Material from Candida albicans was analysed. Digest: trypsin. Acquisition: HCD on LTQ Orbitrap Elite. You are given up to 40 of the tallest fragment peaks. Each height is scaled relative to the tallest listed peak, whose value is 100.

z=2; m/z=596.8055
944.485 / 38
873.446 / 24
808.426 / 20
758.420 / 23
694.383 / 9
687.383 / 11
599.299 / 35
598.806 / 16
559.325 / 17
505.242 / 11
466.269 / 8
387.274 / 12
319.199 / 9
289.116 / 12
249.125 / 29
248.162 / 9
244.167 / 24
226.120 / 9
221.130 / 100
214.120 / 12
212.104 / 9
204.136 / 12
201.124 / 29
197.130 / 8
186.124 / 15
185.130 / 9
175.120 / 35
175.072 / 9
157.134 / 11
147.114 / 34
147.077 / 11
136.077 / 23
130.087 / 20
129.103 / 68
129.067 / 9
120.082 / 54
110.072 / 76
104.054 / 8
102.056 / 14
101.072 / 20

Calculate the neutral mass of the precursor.
From (m/z − 1.00728) × 2 we get 1191.596 Da.

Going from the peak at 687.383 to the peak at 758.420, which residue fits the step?
Spacing 71.037 -> alanine (A), residue mass 71.037.

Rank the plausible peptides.
1) TFADAQGDVLR (prob. 99%)

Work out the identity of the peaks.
{"y1": 175.120, "y3": 387.274, "y5": 559.325, "y6": 687.383, "y7": 758.420, "y8": 873.446, "y9": 944.485, "b2": 249.125, "a2": 221.130, "Imm-Q": 101.072, "Imm-F": 120.082}

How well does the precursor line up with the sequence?
The mass error is +6.7 ppm, as the calculated m/z is 596.8015.

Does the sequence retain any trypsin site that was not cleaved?
It has none.

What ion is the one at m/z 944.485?
It is y9 at m/z 944.485: the last 9 residues (ADAQGDVLR), charge 1+.

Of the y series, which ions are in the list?
y1, y3, y5, y6, y7, y8 and y9.